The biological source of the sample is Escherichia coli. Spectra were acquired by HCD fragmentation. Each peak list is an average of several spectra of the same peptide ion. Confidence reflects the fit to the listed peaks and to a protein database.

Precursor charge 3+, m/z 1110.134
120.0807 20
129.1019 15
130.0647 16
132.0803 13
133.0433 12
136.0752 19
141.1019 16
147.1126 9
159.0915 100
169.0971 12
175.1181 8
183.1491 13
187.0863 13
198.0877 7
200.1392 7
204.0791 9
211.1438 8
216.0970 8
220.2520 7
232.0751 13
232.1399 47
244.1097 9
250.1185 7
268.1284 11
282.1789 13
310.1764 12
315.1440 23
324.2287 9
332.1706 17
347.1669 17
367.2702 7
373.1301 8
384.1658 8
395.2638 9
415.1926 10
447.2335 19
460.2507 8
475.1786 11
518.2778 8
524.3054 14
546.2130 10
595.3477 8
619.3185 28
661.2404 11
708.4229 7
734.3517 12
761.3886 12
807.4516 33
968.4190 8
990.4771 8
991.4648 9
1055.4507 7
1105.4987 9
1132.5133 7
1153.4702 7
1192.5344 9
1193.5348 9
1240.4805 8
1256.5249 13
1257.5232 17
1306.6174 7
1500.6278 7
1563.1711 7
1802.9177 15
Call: AGWC[+57.0215]ADYN[+0.9840]EPTSFLNTMLSNSSM[+15.9949]N[+0.9840]TAHYK
Confidence: 0.50
Runners-up: AGWC[+57.0215]ADYNEPTSFLN[+0.9840]TMLSNSSM[+15.9949]N[+0.9840]TAHYK (confidence 0.40); AGWC[+57.0215]ADYNEPTSFLNTMLSN[+0.9840]SSM[+15.9949]N[+0.9840]TAHYK (confidence 0.10)
Positional isomers that this scan does not fully resolve.
Protein match: Periplasmic oligopeptide-binding protein OppA (oppA, P23843) | Protein positions: 440-468
Labelled peaks for the leading candidate:
mz,ion
120.0807,immonium F
129.1019,y1-H2O
133.0433,immonium C(cam)
136.0752,immonium Y
147.1126,y1
159.0915,immonium W
310.1764,y2
315.1440,b3
447.2335,y3
475.1786,b4
518.2778,y4
546.2130,b5
619.3185,y5
661.2404,b6
734.3517,y6
968.4190,y8
1055.4507,y9
1105.4987,y10-CH4SO
1192.5344,y11-CH4SO
1193.5348,y11-CH4SO M+1
1256.5249,y11
1257.5232,y11 M+1